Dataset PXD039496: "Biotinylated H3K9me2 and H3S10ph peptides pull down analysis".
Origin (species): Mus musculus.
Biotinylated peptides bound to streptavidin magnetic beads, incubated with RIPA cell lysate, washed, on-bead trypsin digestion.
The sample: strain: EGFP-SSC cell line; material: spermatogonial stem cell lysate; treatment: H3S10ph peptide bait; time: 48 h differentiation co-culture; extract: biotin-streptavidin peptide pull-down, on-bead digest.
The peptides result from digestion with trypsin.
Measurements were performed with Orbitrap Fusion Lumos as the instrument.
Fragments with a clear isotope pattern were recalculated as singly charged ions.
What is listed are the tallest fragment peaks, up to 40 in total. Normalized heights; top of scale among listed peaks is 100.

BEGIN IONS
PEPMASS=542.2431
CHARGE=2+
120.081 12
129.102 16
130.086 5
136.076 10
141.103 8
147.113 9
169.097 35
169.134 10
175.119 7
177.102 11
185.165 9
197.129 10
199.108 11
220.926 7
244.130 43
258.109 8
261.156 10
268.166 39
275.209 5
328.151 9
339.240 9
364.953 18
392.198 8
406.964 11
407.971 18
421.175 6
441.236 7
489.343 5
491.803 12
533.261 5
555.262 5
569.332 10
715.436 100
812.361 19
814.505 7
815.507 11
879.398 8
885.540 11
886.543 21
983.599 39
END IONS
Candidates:
- [Carbamidomethyl]-DVDAAYMNK	70%
- another sequence or form	30%
Fragment ions:
| m/z | ion |
|---|---|
| 244.130 | a2 |
| 812.361 | y7 |
| 129.102 | y1-H2O |
| 136.076 | immonium Y |
| 261.156 | y2 |
| 147.113 | y1 |
| 392.198 | y3 |
| 130.086 | y1-NH3 |
| 555.262 | y4 |